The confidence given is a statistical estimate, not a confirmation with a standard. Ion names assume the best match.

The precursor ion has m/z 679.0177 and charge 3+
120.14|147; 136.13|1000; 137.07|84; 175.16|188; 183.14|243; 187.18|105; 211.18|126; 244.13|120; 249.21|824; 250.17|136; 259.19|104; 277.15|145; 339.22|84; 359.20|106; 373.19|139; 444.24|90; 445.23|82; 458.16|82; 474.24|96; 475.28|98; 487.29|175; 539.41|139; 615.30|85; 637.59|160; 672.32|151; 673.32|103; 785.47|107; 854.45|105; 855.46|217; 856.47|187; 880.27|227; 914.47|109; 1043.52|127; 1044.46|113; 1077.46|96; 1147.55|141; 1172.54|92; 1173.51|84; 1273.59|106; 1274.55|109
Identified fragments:
136.13  imm(Y)
249.21  a2
880.27  y15++
175.16  y1
487.29  y4
637.59  y10++
672.32  y5
277.15  b2
373.19  b4-H2O
1043.52  y8
244.13  y4++
914.47  y7
785.47  y6
359.20  y3
1273.59  y10
259.19  b2-H2O
1172.54  y9
1173.51  y9 isotope
What it could be: {"YLGGEELTEEEIK(+57.02)QALR": "75%"}

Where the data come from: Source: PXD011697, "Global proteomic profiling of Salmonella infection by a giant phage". In terms of species, the sample is from Salmonella phage SPN3US. Experimental condition: material: cells; medium: M9CA medium with glucose. The protein sample was treated with trypsin for digestion. Recorded on Orbitrap Fusion Lumos. MS2 resolution: low (0.5 m/z tolerance).